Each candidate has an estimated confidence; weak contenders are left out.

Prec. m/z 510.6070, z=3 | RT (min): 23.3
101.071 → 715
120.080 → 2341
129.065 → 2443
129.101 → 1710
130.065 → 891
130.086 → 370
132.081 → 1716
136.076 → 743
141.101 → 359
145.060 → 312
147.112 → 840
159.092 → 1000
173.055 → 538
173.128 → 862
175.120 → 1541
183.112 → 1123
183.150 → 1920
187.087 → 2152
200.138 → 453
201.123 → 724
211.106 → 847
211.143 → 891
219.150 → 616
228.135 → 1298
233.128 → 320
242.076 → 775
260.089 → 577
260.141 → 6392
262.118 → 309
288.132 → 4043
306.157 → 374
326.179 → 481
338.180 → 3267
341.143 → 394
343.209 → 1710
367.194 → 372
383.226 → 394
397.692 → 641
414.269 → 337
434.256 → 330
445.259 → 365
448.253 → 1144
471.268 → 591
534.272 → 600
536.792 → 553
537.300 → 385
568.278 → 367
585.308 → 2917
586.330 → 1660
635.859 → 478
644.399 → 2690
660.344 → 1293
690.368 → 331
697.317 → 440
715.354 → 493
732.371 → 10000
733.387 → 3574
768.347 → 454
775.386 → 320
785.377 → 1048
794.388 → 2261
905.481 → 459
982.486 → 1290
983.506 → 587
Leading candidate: DGSVVQLTAVDNRR
Certainty: fairly confident
Lower-ranked matches: -
Mods: none; Elemental formula: C62H108N22O23; Theoretical neutral mass: 1528.7958 Da; Mass error: +2.2 ppm; Share of listed intensity explained: 10%; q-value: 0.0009; Neutral mass: 1528.799 Da; Order not fixed by the main ion series: D1-G2, Q6-D11, N12-R13
Peak labels:
m/z 586.330: y10++
m/z 175.120: y1
m/z 242.076: b3-H2O
m/z 101.071: imm(Q)
m/z 260.089: b3
m/z 536.792: y9++
m/z 173.055: b2
m/z 635.859: y11++
m/z 341.143: b4-H2O
m/z 568.278: b6-H2O
m/z 445.259: y3
m/z 145.060: a2

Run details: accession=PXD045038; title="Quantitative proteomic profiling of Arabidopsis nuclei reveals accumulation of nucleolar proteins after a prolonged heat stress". The material is from Arabidopsis thaliana. Conditions of this sample: strain: Col-0; material: seedling nuclei; time: 15-day-old seedlings; medium: MS medium with 1% sucrose; extract: nuclear protein extract. Proteins were subjected to digestion with trypsin. Mass spectrometer: Q Exactive Plus.